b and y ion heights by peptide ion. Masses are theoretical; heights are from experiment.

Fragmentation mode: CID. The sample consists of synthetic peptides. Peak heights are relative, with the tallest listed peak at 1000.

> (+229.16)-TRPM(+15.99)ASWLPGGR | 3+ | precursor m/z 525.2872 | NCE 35
Mz 386.215 Int 250 (y4)
Mz 499.299 Int 1000 (y5)
Mz 538.281 Int 83 (b7++)
Mz 594.823 Int 333 (b8++)
Mz 700.371 Int 83 (b11++)

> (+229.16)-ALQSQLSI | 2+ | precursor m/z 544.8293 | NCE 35
Mz 219.134 Int 38 (y2)
Mz 332.218 Int 13 (y3)
Mz 414.291 Int 1000 (b2)
Mz 460.277 Int 26 (y4)
Mz 757.441 Int 77 (b5)
Mz 870.525 Int 103 (b6)

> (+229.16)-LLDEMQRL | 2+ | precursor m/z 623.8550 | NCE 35
Mz 288.203 Int 10 (y2)
Mz 343.254 Int 180 (b1)
Mz 396.189 Int 10 (y6++)
Mz 416.262 Int 30 (y3)
Mz 456.338 Int 100 (b2)
Mz 547.302 Int 240 (y4)
Mz 558.308 Int 610 (b7++)
Mz 571.365 Int 1000 (b3)
Mz 676.345 Int 820 (y5)
Mz 700.408 Int 360 (b4)
Mz 791.372 Int 130 (y6)
Mz 831.448 Int 170 (b5)
Mz 904.456 Int 220 (y7)
Mz 959.507 Int 120 (b6)

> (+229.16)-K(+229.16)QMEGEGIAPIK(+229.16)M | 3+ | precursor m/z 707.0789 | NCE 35
Mz 294.218 Int 20 (b1++)
Mz 358.247 Int 41 (b2++)
Mz 359.230 Int 122 (y4++)
Mz 394.749 Int 20 (y5++)
Mz 423.767 Int 82 (b3++)
Mz 488.289 Int 224 (b4++)
Mz 507.316 Int 204 (y2)
Mz 516.799 Int 102 (b5++)
Mz 581.321 Int 531 (b6++)
Mz 587.428 Int 122 (b1)
Mz 609.831 Int 837 (b7++)
Mz 620.400 Int 82 (y3)
Mz 666.373 Int 1000 (b8++)
Mz 717.453 Int 796 (y4)
Mz 750.418 Int 20 (b10++)
Mz 788.490 Int 490 (y5)
Mz 806.960 Int 61 (b11++)
Mz 846.527 Int 20 (b3)
Mz 901.574 Int 61 (y6)
Mz 958.596 Int 143 (y7)
Mz 975.570 Int 20 (b4)
Mz 1144.660 Int 82 (y9)
Mz 1161.634 Int 20 (b6)
Mz 1218.655 Int 41 (b7)
Mz 1331.739 Int 41 (b8)
Mz 1402.776 Int 61 (b9)
Mz 1404.743 Int 20 (y11)

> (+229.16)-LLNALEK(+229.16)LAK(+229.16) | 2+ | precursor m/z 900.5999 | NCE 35
Mz 343.254 Int 290 (b1)
Mz 376.276 Int 580 (y1)
Mz 447.313 Int 330 (y2)
Mz 456.338 Int 210 (b2)
Mz 523.852 Int 50 (y5++)
Mz 560.397 Int 380 (y3)
Mz 570.381 Int 420 (b3)
Mz 580.394 Int 150 (y6++)
Mz 615.913 Int 160 (y7++)
Mz 620.905 Int 260 (b7++)
Mz 641.418 Int 430 (b4)
Mz 672.934 Int 240 (y8++)
Mz 677.447 Int 390 (b8++)
Mz 712.966 Int 330 (b9++)
Mz 729.476 Int 490 (y9++)
Mz 754.502 Int 380 (b5)
Mz 883.545 Int 1000 (b6)
Mz 917.655 Int 470 (y4)
Mz 1046.697 Int 280 (y5)
Mz 1159.781 Int 350 (y6)
Mz 1230.819 Int 370 (y7)
Mz 1240.803 Int 350 (b7)
Mz 1344.861 Int 600 (y8)
Mz 1353.887 Int 420 (b8)
Mz 1424.924 Int 500 (b9)
Mz 1457.946 Int 420 (y9)

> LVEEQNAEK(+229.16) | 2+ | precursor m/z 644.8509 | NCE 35
Mz 213.160 Int 90 (b2)
Mz 342.202 Int 150 (b3)
Mz 345.703 Int 70 (y4++)
Mz 376.276 Int 910 (y1)
Mz 409.732 Int 80 (y5++)
Mz 471.245 Int 160 (b4)
Mz 474.253 Int 160 (y6++)
Mz 505.318 Int 1000 (y2)
Mz 538.775 Int 410 (y7++)
Mz 576.355 Int 480 (y3)
Mz 588.309 Int 180 (y8++)
Mz 599.304 Int 370 (b5)
Mz 690.398 Int 400 (y4)
Mz 713.346 Int 190 (b6)
Mz 784.384 Int 440 (b7)
Mz 818.457 Int 250 (y5)
Mz 913.426 Int 200 (b8)
Mz 947.500 Int 330 (y6)
Mz 1076.542 Int 110 (y7)

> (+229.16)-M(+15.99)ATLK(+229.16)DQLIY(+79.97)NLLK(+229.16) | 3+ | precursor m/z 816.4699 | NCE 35
Mz 376.276 Int 310 (y1)
Mz 377.206 Int 80 (b1)
Mz 448.243 Int 20 (b2)
Mz 489.360 Int 290 (y2)
Mz 510.320 Int 70 (b5++)
Mz 536.804 Int 440 (y6++)
Mz 549.290 Int 30 (b3)
Mz 567.833 Int 1000 (b6++)
Mz 602.444 Int 130 (y3)
Mz 631.863 Int 340 (b7++)
Mz 657.375 Int 170 (y8++)
Mz 662.374 Int 30 (b4)
Mz 688.405 Int 450 (b8++)
Mz 714.889 Int 20 (y9++)
Mz 716.487 Int 180 (y4)
Mz 744.947 Int 360 (b9++)
Mz 866.461 Int 110 (b10++)
Mz 893.518 Int 80 (y10++)
Mz 923.483 Int 220 (b11++)
Mz 950.060 Int 50 (y11++)
Mz 959.516 Int 290 (y5)
Mz 980.025 Int 270 (b12++)
Mz 1000.583 Int 130 (y12++)
Mz 1019.632 Int 20 (b5)
Mz 1036.102 Int 290 (y13++)
Mz 1072.600 Int 270 (y6)
Mz 1134.659 Int 30 (b6)
Mz 1185.685 Int 140 (y7)
Mz 1262.718 Int 10 (b7)
Mz 1313.743 Int 50 (y8)
Mz 1428.770 Int 40 (y9)

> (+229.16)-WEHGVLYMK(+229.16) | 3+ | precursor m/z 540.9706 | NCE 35
Mz 335.693 Int 10 (y3++)
Mz 341.679 Int 140 (b3++)
Mz 370.190 Int 630 (b4++)
Mz 376.276 Int 420 (y1)
Mz 392.235 Int 20 (y4++)
Mz 416.250 Int 10 (b1)
Mz 419.724 Int 990 (b5++)
Mz 441.770 Int 70 (y5++)
Mz 470.280 Int 20 (y6++)
Mz 476.266 Int 1000 (b6++)
Mz 507.316 Int 690 (y2)
Mz 545.292 Int 40 (b2)
Mz 557.798 Int 580 (b7++)
Mz 623.318 Int 150 (b8++)
Mz 670.380 Int 810 (y3)
Mz 682.351 Int 170 (b3)
Mz 739.372 Int 60 (b4)
Mz 783.464 Int 480 (y4)
Mz 838.441 Int 100 (b5)
Mz 882.532 Int 20 (y5)
Mz 939.553 Int 30 (y6)
Mz 951.525 Int 20 (b6)

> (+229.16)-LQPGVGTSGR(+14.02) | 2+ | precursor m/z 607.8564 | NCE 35
Mz 189.135 Int 40 (y1)
Mz 246.156 Int 20 (y2)
Mz 333.188 Int 30 (y3)
Mz 343.254 Int 600 (b1)
Mz 434.236 Int 20 (y4)
Mz 436.733 Int 10 (y9++)
Mz 471.313 Int 1000 (b2)
Mz 491.257 Int 110 (y5)
Mz 568.366 Int 40 (b3)
Mz 590.326 Int 150 (y6)
Mz 625.387 Int 50 (b4)
Mz 647.347 Int 70 (y7)
Mz 724.456 Int 130 (b5)
Mz 744.400 Int 760 (y8)
Mz 781.477 Int 60 (b6)
Mz 872.458 Int 180 (y9)
Mz 882.525 Int 30 (b7)
Mz 969.557 Int 20 (b8)
Mz 1026.578 Int 50 (b9)

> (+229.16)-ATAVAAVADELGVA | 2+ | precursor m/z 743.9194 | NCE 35
Mz 603.298 Int 333 (y6)
Mz 643.398 Int 667 (b5)
Mz 674.336 Int 667 (y7)
Mz 714.435 Int 1000 (b6)
Mz 813.503 Int 1000 (b7)
Mz 884.540 Int 667 (b8)

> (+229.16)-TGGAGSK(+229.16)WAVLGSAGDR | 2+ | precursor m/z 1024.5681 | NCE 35
Mz 331.218 Int 29 (b1)
Mz 418.204 Int 59 (y4)
Mz 445.261 Int 59 (b3)
Mz 505.237 Int 59 (y5)
Mz 516.298 Int 29 (b4)
Mz 562.258 Int 206 (y6)
Mz 573.319 Int 88 (b5)
Mz 637.867 Int 88 (b9++)
Mz 660.351 Int 29 (b6)
Mz 675.342 Int 323 (y7)
Mz 687.401 Int 147 (b10++)
Mz 694.896 Int 29 (y11++)
Mz 738.412 Int 59 (y12++)
Mz 743.943 Int 177 (b11++)
Mz 766.923 Int 59 (y13++)
Mz 772.453 Int 59 (b12++)
Mz 774.410 Int 206 (y8)
Mz 802.441 Int 265 (y14++)
Mz 815.969 Int 147 (b13++)
Mz 830.952 Int 88 (y15++)
Mz 845.448 Int 206 (y9)
Mz 851.488 Int 59 (b14++)
Mz 859.463 Int 265 (y16++)
Mz 879.999 Int 206 (b15++)
Mz 937.512 Int 735 (b16++)
Mz 1017.609 Int 29 (b7)
Mz 1031.527 Int 177 (y10)
Mz 1203.689 Int 206 (b8)
Mz 1274.726 Int 441 (b9)
Mz 1373.794 Int 441 (b10)
Mz 1388.785 Int 88 (y11)
Mz 1475.817 Int 59 (y12)
Mz 1486.878 Int 412 (b11)
Mz 1532.838 Int 147 (y13)
Mz 1543.900 Int 147 (b12)
Mz 1603.875 Int 59 (y14)
Mz 1630.932 Int 59 (b13)
Mz 1660.897 Int 29 (y15)
Mz 1701.969 Int 88 (b14)
Mz 1717.918 Int 177 (y16)
Mz 1874.017 Int 1000 (b16)